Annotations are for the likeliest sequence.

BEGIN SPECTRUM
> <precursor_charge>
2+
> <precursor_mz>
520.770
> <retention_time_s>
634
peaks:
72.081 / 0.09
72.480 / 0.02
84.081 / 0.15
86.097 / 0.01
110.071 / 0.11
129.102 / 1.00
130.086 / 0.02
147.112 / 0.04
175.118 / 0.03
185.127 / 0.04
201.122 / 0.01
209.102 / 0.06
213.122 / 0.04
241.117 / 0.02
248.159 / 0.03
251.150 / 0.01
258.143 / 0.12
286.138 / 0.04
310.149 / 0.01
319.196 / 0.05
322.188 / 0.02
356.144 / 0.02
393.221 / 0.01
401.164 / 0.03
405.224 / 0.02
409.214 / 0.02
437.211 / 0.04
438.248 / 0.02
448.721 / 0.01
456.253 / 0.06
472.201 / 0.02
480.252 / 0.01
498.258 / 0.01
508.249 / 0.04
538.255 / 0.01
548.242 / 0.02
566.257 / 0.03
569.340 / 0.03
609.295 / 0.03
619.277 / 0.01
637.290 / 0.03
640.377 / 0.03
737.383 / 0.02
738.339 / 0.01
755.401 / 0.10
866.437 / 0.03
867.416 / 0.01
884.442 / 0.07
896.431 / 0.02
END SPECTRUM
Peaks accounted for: 147.112 = y_1 +K, 248.159 = y_2 +T, 319.196 = y_3 +A, 456.253 = y_4 +H, 569.340 = y_5 +L, 640.377 = y_6 +A, 755.401 = y_7 +D, 884.442 = y_8 +E, 286.138 = b_2 +[Carbamidomethyl]-VE, 401.164 = b_3 +D, 472.201 = b_4 +A, 130.086 = y_1-17, 438.248 = y_4-18, 737.383 = y_7-18, 866.437 = y_8-18, 867.416 = y_8-17, 129.102 = a_1, 258.143 = a_2, 185.127 = int AL, 209.102 = int HA, 251.150 = int LH, 310.149 = int HAT, 322.188 = int ALH, 393.221 = int ALHA, 437.211 = int DALH, 72.081 = imm(V), 84.081 = imm(K-17), 86.097 = imm(L/I), 110.071 = imm(H)
Proposed sequence: [Carbamidomethyl]-VEDALHATK
Estimated confidence: 90%
Also possible: -
Backbone bonds with an ion: 8 of 8; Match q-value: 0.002; Source protein: Chaperonin GroEL (groEL, A0A0K2G9S5); Measured neutral mass: 1039.525 Da; Order not fixed by the main ion series: none

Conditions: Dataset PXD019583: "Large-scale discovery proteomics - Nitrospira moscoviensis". The analysed material came from Nitrospira moscoviensis. Experimental condition: run type: fraction series; strain: M-1; genome: NZ_CP011801.1; material: cells; medium: NOB mineral salts medium with nitrite; setting: membrane bioreactor, steady state; extract: soluble protein fraction, high pH reversed-phase fractionated; fraction: high pH fraction 1. The sample was digested using trypsin. The measurements were made on Q Exactive.